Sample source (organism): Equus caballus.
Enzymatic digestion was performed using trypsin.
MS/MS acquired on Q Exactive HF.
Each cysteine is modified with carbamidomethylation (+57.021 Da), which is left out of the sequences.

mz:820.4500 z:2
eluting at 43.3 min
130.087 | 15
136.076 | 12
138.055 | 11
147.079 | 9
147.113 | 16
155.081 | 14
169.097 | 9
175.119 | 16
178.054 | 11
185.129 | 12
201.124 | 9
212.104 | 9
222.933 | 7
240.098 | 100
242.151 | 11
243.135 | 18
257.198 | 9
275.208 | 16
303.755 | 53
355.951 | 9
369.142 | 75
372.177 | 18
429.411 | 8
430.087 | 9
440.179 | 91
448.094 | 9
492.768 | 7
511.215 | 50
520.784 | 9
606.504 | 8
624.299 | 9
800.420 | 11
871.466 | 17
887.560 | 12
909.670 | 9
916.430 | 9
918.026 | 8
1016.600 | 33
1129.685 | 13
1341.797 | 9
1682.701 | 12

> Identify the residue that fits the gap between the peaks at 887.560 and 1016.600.
The interval measures 129.040 and matches glutamate (E), residue mass 129.043.

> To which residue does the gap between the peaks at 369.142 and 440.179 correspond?
Observed difference: 71.037. Matching residue: alanine (A). Residue mass: 71.037.

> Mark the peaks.
147.11 y1
275.21 y2
887.56 y7
1016.60 y8
1129.69 y9
240.10 b2
369.14 b3
440.18 b4
511.22 b5
624.30 b6
130.09 y1-NH3
257.20 y2-H2O
212.10 a2
185.13 int AL
243.14 int LE
372.18 int ELE

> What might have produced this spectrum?
[-17.0265]-QQEAALELEELKKK (very strong)